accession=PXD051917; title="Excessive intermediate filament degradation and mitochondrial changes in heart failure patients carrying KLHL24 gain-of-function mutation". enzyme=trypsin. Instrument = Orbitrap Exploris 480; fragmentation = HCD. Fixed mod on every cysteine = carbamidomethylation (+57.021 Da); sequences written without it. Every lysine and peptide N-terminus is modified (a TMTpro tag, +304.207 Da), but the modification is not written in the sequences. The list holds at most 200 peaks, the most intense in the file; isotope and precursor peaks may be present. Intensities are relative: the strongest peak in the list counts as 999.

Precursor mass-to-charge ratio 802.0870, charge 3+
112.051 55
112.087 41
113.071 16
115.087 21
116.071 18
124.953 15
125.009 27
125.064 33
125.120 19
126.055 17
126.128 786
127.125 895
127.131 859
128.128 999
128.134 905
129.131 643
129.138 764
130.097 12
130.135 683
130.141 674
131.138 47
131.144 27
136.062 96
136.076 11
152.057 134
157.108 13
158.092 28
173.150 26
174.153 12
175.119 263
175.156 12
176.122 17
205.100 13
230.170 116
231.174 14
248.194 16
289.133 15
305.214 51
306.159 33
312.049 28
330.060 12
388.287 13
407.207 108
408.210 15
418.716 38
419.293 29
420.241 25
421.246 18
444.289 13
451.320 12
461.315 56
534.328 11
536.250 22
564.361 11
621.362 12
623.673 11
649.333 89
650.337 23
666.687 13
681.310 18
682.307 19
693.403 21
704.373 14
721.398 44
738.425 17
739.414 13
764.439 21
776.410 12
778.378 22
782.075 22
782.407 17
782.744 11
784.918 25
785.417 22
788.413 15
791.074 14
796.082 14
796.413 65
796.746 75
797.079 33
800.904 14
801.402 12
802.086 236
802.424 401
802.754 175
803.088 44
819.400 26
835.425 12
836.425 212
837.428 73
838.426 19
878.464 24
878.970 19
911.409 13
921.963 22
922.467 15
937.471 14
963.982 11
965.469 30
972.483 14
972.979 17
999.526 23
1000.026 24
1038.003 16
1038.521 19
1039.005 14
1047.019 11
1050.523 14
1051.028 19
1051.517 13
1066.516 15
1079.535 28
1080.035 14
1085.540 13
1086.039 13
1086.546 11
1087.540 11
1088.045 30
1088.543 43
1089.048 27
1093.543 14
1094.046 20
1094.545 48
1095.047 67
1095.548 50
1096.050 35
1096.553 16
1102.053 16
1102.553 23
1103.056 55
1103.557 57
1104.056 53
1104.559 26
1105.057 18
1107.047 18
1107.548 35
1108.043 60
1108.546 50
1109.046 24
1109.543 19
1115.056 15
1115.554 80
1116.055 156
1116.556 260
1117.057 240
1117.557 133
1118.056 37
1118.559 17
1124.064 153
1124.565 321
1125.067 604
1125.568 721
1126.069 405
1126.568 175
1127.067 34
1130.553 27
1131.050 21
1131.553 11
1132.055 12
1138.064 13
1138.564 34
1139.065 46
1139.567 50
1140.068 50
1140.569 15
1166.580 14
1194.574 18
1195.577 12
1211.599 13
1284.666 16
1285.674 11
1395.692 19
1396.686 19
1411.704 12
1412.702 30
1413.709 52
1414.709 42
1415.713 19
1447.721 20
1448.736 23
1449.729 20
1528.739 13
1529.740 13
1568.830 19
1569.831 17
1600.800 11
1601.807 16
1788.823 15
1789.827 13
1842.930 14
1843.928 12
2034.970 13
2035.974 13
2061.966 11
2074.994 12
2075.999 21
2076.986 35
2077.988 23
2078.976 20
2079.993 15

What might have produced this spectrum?
RMEDETQKELETMR
Confidence: 99%

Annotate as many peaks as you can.
y1 (175.119), y2 (306.159), y3 (407.207), y4 (536.250), y5 (649.333), y6 (778.378), y10 (1568.830), y10^2+ (784.918), b1 (461.315), b3 (721.398), b4 (836.425), b4^2+ (418.716), b5 (965.469), b6 (1066.516), b7 (1194.574), b9^2+ (878.464), b11^2+ (999.526), y1-H2O (157.108), y1-NH3 (158.092), y2-NH3 (289.133), y10-NH3^2+ (776.410), b3-NH3 (704.373), b4-NH3 (819.400), a2 (564.361), a3 (693.403), a5 (937.471), a6 (1038.521), a7 (1166.580), p-H2O^3+ (796.082), p-NH3^3+ (796.413), p^3+ (802.086), immonium R-NH3 (112.087), tag ion (305.214), reporter ion (126.128), reporter ion (127.125), reporter ion (127.131), reporter ion (128.128), reporter ion (128.134), reporter ion (129.131), reporter ion (129.138), reporter ion (130.135), reporter ion (130.141), reporter ion (131.138), reporter ion (131.144), y1 isotope (176.122), y3 isotope (408.210), y5 isotope (650.337), y10^2+ isotope (785.417), p-NH3^3+ isotope (796.746), p-NH3^3+ 2nd isotope (797.079), p^3+ isotope (802.424), p^3+ 2nd isotope (802.754), p^3+ 3rd isotope (803.088), b4 isotope (837.428), b4 2nd isotope (838.426), b9^2+ isotope (878.970), b11^2+ isotope (1000.026), b7 isotope (1195.577), y10 isotope (1569.831)

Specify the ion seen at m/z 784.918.
The ion at m/z 784.918 is y10^2+, corresponding to the last 10 residues (ETQKELETMR), charge 2+.

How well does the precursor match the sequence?
The mass error is +0.4 ppm, as the calculated m/z is 802.0867.